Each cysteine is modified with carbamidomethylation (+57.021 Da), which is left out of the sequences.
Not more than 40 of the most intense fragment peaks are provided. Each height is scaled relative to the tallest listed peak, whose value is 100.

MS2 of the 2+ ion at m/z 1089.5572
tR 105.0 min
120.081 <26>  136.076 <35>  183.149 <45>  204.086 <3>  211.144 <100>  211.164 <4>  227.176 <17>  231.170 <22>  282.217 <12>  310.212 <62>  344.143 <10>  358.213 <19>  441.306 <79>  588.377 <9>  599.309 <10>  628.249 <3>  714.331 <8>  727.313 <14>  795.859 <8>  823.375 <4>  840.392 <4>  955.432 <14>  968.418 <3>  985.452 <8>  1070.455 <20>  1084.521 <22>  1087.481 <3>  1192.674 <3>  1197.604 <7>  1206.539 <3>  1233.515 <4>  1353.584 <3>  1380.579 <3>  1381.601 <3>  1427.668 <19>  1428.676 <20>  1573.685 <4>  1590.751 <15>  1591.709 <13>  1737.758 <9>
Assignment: LLMPQCNQVLDDYFPLVI, confident
Modified residues: only the fixed ones
Molecular formula: C100H156N22O28S2
Theoretical neutral mass: 2177.0901 Da
Precursor error: +4.5 ppm
Cleavages seen: 9 of 17
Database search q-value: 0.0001
From protein: Pulmonary surfactant-associated protein B (SFTPB, P07988)
Species: Homo sapiens
Measured neutral mass: 2177.100 Da
Specificity: one end was not made by the enzyme
Stretches of unproven order: P4-Q8, P15-L16, V17-I18
Interpreted peaks:
- 211.14: int PL
- 441.31: y4
- 310.21: int PLV
- 183.15: int PL-CO
- 136.08: Y immonium
- 120.08: F immonium
- 231.17: y2
- 1084.52: b9
- 1428.68: b12 13C
- 358.21: b3
- 1427.67: b12
- 227.18: b2
- 1590.75: b13
- 727.31: int PQCNQV
- 344.14: int LDD
- 588.38: y5
- 985.45: b8
- 1197.60: b10
- 1573.69: b13-NH3
- 628.25: int PQCNQ
- 968.42: b8-NH3

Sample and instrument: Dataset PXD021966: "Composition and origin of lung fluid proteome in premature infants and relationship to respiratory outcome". The sample is from Homo sapiens. Experimental condition: material: tracheal aspirate; clinical group: intubated premature infant with lung injury. For digestion, trypsin was used. Instrument = Q Exactive; fragmentation = HCD.